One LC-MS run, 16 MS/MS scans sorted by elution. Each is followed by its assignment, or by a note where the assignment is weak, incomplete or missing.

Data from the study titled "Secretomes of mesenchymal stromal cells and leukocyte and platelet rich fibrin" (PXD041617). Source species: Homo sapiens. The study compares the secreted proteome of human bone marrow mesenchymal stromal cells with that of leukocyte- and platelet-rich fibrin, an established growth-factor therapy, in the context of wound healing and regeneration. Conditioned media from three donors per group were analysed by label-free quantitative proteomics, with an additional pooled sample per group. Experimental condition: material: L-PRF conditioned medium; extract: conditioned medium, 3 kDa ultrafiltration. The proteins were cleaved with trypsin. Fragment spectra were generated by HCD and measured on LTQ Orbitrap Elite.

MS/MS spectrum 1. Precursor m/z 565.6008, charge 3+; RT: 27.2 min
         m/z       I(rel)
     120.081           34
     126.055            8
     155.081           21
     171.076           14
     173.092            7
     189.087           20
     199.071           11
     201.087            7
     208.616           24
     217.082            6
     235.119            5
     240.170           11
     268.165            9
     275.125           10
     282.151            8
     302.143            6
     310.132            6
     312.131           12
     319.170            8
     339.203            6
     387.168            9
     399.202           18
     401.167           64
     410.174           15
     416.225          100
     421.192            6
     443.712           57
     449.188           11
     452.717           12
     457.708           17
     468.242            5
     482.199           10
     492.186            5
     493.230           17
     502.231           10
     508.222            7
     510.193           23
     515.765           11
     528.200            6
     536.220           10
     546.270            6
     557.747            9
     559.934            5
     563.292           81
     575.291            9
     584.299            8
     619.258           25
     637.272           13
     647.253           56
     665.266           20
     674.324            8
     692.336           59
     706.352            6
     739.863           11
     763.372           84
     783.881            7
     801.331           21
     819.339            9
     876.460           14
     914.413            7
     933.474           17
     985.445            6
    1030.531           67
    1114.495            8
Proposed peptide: no confident match

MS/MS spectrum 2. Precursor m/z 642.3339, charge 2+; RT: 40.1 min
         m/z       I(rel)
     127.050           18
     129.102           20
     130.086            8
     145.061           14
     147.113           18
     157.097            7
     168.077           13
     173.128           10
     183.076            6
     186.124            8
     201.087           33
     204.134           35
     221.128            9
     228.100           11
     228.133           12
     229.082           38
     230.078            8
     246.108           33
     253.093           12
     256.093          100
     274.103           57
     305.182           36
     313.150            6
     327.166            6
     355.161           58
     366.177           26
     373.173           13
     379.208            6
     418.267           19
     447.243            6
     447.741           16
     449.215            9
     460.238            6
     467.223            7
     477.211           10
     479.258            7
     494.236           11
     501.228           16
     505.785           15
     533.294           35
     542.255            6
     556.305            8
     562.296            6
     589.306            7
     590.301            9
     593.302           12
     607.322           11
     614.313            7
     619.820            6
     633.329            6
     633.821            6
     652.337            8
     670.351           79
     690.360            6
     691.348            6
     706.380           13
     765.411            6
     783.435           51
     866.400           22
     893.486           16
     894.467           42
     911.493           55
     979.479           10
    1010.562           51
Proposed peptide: [+57.0215]-DTVQIHDITGK - highly likely, 85%
Calculated mass: 1282.6517 Da
Interpreted peaks: 129.102: y1-H2O, 130.086: y1-NH3, 145.061: a1, 147.113: y1, 186.124: y2-H2O, 204.134: y2, 228.133: VQ internal, 246.108: a2, 253.093: HD internal, 256.093: b2-H2O, 274.103: b2, 305.182: y3, 327.166: y6-NH3²⁺, 355.161: b3-H2O, 366.177: IHD internal, 373.173: b3, 379.208: QIH internal, 418.267: y4, 447.243: y8-H2O²⁺, 447.741: y8-NH3²⁺, 467.223: HDIT internal, 479.258: IHDI internal, 494.236: QIHD internal, 501.228: b4, 505.785: y9²⁺, 533.294: y5, 556.305: y10²⁺, 614.313: b5, 633.329: p-H2O²⁺, 633.821: p-NH3²⁺, 652.337: y6-H2O, 670.351: y6, 783.435: y7, 866.400: b7, 893.486: y8-H2O, 894.467: y8-NH3, 911.493: y8, 979.479: b8, 1010.562: y9

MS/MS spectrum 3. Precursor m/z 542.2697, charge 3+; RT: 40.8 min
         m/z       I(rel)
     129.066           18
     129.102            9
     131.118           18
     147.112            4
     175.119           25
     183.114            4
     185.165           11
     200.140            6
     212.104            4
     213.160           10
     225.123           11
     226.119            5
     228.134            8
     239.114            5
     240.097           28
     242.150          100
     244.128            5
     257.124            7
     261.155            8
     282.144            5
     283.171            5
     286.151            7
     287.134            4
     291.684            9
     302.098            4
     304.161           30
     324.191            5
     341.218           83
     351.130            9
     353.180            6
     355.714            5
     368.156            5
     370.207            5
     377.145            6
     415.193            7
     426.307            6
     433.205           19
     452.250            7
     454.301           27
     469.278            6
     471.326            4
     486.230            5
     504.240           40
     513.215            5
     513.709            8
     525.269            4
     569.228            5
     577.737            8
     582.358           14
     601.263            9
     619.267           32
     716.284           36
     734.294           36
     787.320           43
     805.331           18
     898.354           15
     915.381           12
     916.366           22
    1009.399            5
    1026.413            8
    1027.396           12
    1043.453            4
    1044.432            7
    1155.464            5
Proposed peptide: unidentified

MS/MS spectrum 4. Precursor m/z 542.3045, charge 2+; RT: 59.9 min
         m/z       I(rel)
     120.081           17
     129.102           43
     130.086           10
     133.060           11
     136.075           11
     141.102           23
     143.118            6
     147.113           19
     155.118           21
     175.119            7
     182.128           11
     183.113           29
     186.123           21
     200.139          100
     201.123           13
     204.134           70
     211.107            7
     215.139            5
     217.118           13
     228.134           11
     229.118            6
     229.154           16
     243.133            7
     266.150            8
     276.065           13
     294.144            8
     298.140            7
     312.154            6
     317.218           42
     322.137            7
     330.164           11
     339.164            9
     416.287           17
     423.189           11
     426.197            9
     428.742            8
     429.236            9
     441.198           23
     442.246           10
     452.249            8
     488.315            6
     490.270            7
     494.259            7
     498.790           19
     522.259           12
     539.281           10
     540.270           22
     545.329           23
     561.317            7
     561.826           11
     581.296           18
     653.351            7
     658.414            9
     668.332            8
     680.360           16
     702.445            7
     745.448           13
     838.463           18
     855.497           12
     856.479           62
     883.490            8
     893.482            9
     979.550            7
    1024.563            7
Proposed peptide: NIQ[-17.0265]SLEVIGK - more likely than not, 75%
Interpreted peaks: 129.102: y1-H2O, 130.086: y1-NH3, 147.113: y1, 183.113: SL-H2O internal, 186.123: y2-H2O, 200.139: a2, 201.123: SL internal, 204.134: y2, 211.107: b2-NH3, 215.139: LE-CO internal, 228.134: b2, 229.118: EV internal, 243.133: LE internal, 294.144: IQ[-17.0265]S-H2O internal, 312.154: IQ[-17.0265]S internal, 317.218: y3, 322.137: b3-NH3, 330.164: SLE internal, 339.164: b3, 416.287: y4, 426.197: b4, 428.742: y8²⁺, 429.236: SLEV internal, 441.198: Q[-17.0265]SLE internal, 522.259: b5-NH3, 539.281: b5, 545.329: y5, 658.414: y6, 745.448: y7, 838.463: y8-H2O, 856.479: y8

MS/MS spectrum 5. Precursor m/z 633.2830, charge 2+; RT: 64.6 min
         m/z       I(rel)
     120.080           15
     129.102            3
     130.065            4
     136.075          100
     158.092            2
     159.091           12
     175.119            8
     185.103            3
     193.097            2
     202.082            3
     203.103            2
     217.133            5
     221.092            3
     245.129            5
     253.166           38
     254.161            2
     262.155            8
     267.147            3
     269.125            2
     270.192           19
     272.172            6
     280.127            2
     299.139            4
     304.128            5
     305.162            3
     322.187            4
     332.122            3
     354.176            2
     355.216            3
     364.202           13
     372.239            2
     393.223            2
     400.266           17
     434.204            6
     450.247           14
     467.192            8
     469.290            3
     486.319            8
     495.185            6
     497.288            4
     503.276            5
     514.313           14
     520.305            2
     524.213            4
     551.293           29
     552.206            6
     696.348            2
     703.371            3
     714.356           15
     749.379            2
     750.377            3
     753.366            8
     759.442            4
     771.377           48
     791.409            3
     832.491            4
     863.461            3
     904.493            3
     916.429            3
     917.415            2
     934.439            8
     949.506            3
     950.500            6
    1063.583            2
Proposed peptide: [-18.0106]-EGYYGYTGAFR - more likely than not, 75%
Interpreted peaks: 120.080: imm. F, 136.075: imm. Y, 158.092: y1-NH3, 175.119: y1, 193.097: GY-CO internal, 221.092: GY internal, 267.147: y5-H2O²⁺, 304.128: a3, 305.162: y2-NH3, 322.187: y2, 332.122: b3, 393.223: y3, 450.247: y4, 467.192: a4, 495.185: b4, 524.213: a5, 551.293: y5, 552.206: b5, 696.348: y6-H2O, 714.356: y6, 753.366: y7-H2O, 771.377: y7, 916.429: y8-H2O, 917.415: y8-NH3, 934.439: y8

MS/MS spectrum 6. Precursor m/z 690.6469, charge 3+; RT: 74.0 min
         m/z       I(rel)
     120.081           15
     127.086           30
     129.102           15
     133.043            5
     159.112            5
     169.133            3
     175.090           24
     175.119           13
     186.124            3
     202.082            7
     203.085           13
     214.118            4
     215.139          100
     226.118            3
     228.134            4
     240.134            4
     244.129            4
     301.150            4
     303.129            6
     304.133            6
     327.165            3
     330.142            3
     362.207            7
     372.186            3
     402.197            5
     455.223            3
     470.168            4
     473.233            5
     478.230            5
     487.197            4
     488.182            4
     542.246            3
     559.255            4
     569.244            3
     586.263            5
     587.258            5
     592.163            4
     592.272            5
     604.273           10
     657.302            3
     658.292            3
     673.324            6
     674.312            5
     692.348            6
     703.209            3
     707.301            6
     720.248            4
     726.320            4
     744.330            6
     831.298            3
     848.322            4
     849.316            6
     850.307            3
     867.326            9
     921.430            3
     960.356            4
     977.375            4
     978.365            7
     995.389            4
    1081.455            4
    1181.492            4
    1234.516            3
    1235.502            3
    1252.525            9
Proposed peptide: AMTSNVASVQC[+57.0215]DNSDKFPV - highly likely, 90%
Calculated mass: 2068.9194 Da
Peptide ends: one end was not made by the enzyme
Interpreted peaks: 120.081: imm. F, 133.043: imm. C(cam), 175.090: a2, 186.124: NV-CO internal, 202.082: SN internal, 203.085: b2, 214.118: NV internal, 215.139: y2, 228.134: VQ internal, 244.129: DK internal, 301.150: SNV internal, 303.129: TSN internal, 304.133: b3, 362.207: y3, 372.186: SNVA internal, 402.197: TSNV internal, 478.230: SDKF internal, 487.197: b5-H2O, 488.182: b5-NH3, 586.263: b6-H2O, 604.273: b6, 657.302: b7-H2O, 658.292: b7-NH3, 744.330: b8-H2O, 921.430: y8, 1081.455: y9

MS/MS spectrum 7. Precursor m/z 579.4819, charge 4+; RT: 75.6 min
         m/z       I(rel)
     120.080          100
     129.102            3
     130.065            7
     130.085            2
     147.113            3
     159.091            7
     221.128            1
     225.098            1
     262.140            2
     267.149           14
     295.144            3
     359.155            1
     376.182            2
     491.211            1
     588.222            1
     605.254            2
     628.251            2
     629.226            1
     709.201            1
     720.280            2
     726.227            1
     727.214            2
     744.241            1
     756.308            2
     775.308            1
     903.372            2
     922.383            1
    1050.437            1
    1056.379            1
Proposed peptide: FFTSHNGMQFSTWDNDNDK with an aluminium ion in place of three protons (+23.958 Da); the site is not settled - highly likely, 90%
Interpreted peaks: 120.080: imm. F, 129.102: y1-H2O, 130.085: y1-NH3, 147.113: y1, 159.091: imm. W, 225.098: SH internal, 262.140: y2, 267.149: a2, 295.144: b2, 359.155: y3-NH3, 376.182: y3, 491.211: y4, 588.222: y5-NH3, 605.254: y5, 726.227: y6-H2O, 727.214: y6-NH3, 744.241: y6, 922.383: b8, 1050.437: b9

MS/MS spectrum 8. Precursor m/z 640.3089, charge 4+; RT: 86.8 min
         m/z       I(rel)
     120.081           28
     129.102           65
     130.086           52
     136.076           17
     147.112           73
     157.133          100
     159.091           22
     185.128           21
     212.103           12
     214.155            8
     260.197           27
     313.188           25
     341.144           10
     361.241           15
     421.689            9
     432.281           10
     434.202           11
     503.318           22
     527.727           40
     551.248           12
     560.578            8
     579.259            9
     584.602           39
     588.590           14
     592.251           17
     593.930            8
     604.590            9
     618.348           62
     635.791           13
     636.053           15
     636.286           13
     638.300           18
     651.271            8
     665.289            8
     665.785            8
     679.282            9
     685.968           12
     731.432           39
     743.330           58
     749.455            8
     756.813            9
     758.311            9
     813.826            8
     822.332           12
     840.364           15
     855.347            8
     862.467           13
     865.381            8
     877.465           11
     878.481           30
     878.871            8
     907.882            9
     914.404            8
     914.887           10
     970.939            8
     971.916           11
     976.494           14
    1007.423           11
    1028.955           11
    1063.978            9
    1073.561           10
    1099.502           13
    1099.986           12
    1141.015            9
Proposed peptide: AIQLTYNPDESSKPNMIDAATLK and a calcium ion in place of two protons (+37.947 Da), position not fixed by the fragments - highly likely, 90%
Interpreted peaks: 129.102: y1-H2O, 130.086: y1-NH3, 136.076: imm. Y, 147.112: y1, 157.133: a2, 185.128: b2, 212.103: NP internal, 260.197: y2, 313.188: b3, 361.241: y3, 432.281: y4, 503.318: y5, 618.348: y6, 636.053: p-NH3⁴⁺, 731.432: y7, 743.330: b13²⁺, 840.364: b15-NH3²⁺, 862.467: y8, 914.404: b16²⁺, 970.939: b17²⁺, 976.494: y9, 1063.978: b19²⁺, 1073.561: y10, 1099.502: b20²⁺, 1141.015: b21-H2O²⁺

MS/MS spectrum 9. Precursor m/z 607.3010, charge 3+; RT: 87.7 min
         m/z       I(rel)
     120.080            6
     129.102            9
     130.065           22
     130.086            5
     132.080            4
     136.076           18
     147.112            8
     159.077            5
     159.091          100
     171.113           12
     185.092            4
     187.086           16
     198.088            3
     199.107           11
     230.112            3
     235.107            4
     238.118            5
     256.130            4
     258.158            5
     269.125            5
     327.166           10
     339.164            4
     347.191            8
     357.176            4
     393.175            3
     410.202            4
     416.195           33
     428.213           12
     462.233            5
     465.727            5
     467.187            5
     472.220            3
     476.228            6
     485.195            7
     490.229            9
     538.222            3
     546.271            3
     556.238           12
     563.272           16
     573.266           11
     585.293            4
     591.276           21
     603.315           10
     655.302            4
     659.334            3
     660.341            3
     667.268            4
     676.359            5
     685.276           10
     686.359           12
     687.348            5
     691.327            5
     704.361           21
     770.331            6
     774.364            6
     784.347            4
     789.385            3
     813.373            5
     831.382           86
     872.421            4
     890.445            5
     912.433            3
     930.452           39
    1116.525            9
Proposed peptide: TPSAAYLWVGT[-18.0106]GASEAEK - highly likely, 90%
Calculated mass: 1818.8788 Da
Interpreted peaks: 129.102: y1-H2O, 130.086: y1-NH3, 136.076: imm. Y, 147.112: y1, 159.077: SA internal, 159.091: imm. W, 171.113: a2, 185.092: PS internal, 198.088: GT[-18.0106]G internal, 199.107: b2, 230.112: SAA internal, 235.107: AY internal, 238.118: PSA-H2O internal, 256.130: PSA internal, 269.125: GT[-18.0106]GA internal, 327.166: PSAA internal, 339.164: b4-H2O, 347.191: y3, 357.176: b4, 393.175: SAAY internal, 410.202: b5-H2O, 416.195: y9²⁺, 428.213: b5, 465.727: y10²⁺, 476.228: y4, 490.229: PSAAY internal, 563.272: y5, 573.266: b6-H2O, 591.276: b6, 603.315: PSAAYL internal, 686.359: b7-H2O, 691.327: y7, 704.361: b7, 774.364: y8, 813.373: y9-H2O, 831.382: y9, 872.421: b8-H2O, 890.445: b8, 912.433: y10-H2O, 930.452: y10, 1116.525: y11

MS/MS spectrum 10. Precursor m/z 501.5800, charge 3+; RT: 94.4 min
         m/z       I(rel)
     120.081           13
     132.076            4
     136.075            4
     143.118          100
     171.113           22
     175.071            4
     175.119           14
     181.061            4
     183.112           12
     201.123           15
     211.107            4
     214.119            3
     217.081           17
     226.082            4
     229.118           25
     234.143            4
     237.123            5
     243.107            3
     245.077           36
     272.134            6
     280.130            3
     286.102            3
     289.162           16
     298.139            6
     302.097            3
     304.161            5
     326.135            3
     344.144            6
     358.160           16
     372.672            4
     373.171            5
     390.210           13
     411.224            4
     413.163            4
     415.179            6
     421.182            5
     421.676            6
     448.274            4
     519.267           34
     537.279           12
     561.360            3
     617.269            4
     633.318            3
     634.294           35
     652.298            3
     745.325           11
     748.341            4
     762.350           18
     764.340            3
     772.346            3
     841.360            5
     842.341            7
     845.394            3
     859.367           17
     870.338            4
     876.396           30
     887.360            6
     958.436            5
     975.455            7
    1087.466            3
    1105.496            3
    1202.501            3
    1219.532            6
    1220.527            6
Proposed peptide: unidentified

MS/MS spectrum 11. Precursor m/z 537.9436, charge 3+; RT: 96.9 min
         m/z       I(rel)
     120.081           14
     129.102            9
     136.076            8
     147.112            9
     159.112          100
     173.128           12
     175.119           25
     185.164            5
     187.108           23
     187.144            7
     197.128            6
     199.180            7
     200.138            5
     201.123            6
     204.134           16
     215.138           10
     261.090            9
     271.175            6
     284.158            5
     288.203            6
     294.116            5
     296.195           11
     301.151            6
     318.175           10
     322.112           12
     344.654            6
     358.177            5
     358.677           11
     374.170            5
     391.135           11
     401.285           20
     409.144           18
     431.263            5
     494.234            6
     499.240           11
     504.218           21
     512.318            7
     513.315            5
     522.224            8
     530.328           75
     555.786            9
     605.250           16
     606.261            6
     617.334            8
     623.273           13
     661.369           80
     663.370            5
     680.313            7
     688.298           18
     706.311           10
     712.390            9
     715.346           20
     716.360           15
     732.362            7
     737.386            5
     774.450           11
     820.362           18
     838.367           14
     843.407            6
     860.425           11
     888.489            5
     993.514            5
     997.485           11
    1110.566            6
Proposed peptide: D[-18.0106]SHSLTTNIMEILR - less likely, 30% / DS[-18.0106]HSLTTNIMEILR - less likely, 30% / DSHS[-18.0106]LTTNIMEILR - less likely, 30%
The doubt is over which residue is modified.
Interpreted peaks, taking the likeliest candidate: 173.128: SL-CO internal, 175.119: y1, 187.144: LT-CO internal, 197.128: LT-H2O internal, 201.123: SL internal, 215.138: LT internal, 261.090: ME internal, 271.175: y2-NH3, 288.203: y2, 294.116: a3, 322.112: b3, 374.170: IME internal, 391.135: b4-H2O, 401.285: y3, 409.144: b4, 494.234: a5, 504.218: b5-H2O, 512.318: y4-H2O, 522.224: b5, 530.328: y4, 606.261: b11²⁺, 623.273: b6, 661.369: y5, 706.311: b7-H2O, 774.450: y6, 820.362: b8-H2O, 838.367: b8, 888.489: y7

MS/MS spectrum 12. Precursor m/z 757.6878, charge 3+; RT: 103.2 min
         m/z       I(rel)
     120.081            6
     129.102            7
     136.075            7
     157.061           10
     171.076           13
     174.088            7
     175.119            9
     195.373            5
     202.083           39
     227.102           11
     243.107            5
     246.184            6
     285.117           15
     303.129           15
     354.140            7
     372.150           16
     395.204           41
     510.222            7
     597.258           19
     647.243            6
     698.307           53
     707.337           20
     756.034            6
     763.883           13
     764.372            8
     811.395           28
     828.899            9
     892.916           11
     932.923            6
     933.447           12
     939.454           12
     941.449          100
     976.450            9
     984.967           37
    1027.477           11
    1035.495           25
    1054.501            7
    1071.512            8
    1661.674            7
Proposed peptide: none found

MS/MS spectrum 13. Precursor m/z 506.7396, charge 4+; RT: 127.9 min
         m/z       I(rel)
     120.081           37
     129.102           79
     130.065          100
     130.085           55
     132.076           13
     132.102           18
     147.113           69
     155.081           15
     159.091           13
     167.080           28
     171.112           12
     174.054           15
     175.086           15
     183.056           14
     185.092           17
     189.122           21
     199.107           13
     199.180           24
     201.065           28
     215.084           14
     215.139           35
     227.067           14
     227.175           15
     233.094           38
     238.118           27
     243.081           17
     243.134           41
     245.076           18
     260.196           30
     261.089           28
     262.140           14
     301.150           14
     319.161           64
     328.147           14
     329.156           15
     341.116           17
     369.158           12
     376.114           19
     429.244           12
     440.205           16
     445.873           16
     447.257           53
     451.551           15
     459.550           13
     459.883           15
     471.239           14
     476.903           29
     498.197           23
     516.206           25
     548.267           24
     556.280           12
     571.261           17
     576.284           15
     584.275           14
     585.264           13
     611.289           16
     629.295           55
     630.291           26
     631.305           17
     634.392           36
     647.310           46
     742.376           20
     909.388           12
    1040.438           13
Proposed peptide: MGPTELLIEMEDW[+31.9898]KGDK - more likely than not, 80%
Interpreted peaks: 129.102: y1-H2O, 130.085: y1-NH3, 147.113: y1, 159.091: imm. W, 262.140: y2, 301.150: y3-H2O, 319.161: y3, 328.147: PTE internal, 369.158: b4-H2O, 376.114: MED internal, 429.244: y4-H2O, 447.257: y4, 498.197: b5-H2O, 516.206: b5, 611.289: b6-H2O, 629.295: b6, 647.310: y5-H2O, 742.376: b7, 909.388: y7, 1040.438: y8

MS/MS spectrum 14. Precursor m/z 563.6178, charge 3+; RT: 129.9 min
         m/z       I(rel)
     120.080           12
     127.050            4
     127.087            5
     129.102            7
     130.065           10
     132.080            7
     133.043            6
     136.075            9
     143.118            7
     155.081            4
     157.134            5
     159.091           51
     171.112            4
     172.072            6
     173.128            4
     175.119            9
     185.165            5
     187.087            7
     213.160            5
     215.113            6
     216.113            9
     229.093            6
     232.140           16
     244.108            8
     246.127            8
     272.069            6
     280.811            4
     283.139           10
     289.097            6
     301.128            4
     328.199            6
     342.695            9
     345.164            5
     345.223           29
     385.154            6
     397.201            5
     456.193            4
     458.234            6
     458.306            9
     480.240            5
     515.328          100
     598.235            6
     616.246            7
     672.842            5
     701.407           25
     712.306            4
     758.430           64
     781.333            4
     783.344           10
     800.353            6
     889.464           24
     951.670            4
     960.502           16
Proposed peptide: GNGVQC[+57.0215]LAMGWGLLGR - almost certain, 99%
Calculated mass: 1687.8287 Da
Peptide ends: one end was not made by the enzyme
Interpreted peaks: 133.043: imm. C(cam), 143.118: GL-CO internal, 159.091: imm. W, 171.112: GL internal, 172.072: b2, 175.119: y1, 215.113: y2-NH3, 216.113: GW-CO internal, 229.093: b3, 232.140: y2, 244.108: GW internal, 289.097: QC[+57.0215] internal, 301.128: GWG internal, 328.199: y3-NH3, 342.695: y6-NH3²⁺, 345.223: y3, 458.306: y4, 515.328: y5, 598.235: b6-H2O, 616.246: b6, 701.407: y6, 712.306: b7-NH3, 758.430: y7, 783.344: b8-NH3, 889.464: y8, 960.502: y9

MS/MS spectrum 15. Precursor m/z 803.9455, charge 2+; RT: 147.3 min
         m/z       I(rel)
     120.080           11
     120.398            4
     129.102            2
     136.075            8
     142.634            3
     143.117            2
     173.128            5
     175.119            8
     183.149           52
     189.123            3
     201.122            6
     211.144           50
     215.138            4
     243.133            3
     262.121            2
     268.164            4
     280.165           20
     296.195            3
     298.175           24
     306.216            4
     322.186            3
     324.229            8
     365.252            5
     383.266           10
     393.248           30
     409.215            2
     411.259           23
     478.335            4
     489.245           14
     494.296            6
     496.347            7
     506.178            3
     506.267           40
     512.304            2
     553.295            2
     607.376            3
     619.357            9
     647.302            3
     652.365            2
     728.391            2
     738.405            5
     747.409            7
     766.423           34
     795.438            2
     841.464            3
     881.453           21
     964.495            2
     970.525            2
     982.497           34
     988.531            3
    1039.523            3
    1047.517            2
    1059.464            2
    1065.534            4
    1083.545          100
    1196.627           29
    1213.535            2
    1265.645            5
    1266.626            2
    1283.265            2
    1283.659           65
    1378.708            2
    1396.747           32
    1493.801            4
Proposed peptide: LPLSITTDFIPSFR - almost certain, 99%
Calculated mass: 1605.8766 Da
Peptide ends: one end was not made by the enzyme
Interpreted peaks: 120.080: imm. F, 173.128: LS-CO internal, 175.119: y1, 183.149: a2, 201.122: LS internal, 211.144: b2, 215.138: IT internal, 280.165: PLS-H2O internal, 298.175: PLS internal, 306.216: b3-H2O, 322.186: y2, 324.229: b3, 383.266: a4, 393.248: b4-H2O, 409.215: y3, 411.259: b4, 489.245: y4-NH3, 506.267: y4, 512.304: PLSIT internal, 607.376: b6-H2O, 619.357: y5, 738.405: y13-H2O²⁺, 747.409: y13²⁺, 766.423: y6, 795.438: p-NH3²⁺, 841.464: b8, 881.453: y7, 964.495: y8-H2O, 970.525: b9-H2O, 982.497: y8, 988.531: b9, 1065.534: y9-H2O, 1083.545: y9, 1196.627: y10, 1265.645: y11-H2O, 1266.626: y11-NH3, 1283.659: y11, 1396.747: y12, 1493.801: y13

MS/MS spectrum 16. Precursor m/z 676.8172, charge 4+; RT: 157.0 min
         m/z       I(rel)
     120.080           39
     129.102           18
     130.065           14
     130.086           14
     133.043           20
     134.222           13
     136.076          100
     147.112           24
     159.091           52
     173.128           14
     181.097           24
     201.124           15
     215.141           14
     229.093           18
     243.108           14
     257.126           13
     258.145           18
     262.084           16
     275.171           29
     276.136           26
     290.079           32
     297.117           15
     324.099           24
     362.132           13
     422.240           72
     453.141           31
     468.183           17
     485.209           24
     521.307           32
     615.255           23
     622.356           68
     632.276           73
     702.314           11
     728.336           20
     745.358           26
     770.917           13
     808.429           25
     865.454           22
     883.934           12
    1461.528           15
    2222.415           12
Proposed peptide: [+43.0058]-ANQQFLVYC[+57.0215]EIDGSGNGWTVFQK - more likely than not, 70%
Interpreted peaks: 120.080: imm. F, 129.102: y1-H2O, 130.086: y1-NH3, 133.043: imm. C(cam), 136.076: imm. Y, 147.112: y1, 159.091: imm. W, 173.128: TV-CO internal, 201.124: TV internal, 229.093: b2, 243.108: NQ internal, 257.126: QQ internal, 258.145: y2-NH3, 262.084: C[+57.0215]E-CO internal, 275.171: y2, 276.136: QF internal, 290.079: C[+57.0215]E internal, 324.099: YC[+57.0215] internal, 422.240: y3, 453.141: YC[+57.0215]E internal, 468.183: b4-NH3, 485.209: b4, 521.307: y4, 615.255: b5-NH3, 622.356: y5, 632.276: b5, 728.336: b6-NH3, 745.358: b6, 808.429: y6, 865.454: y7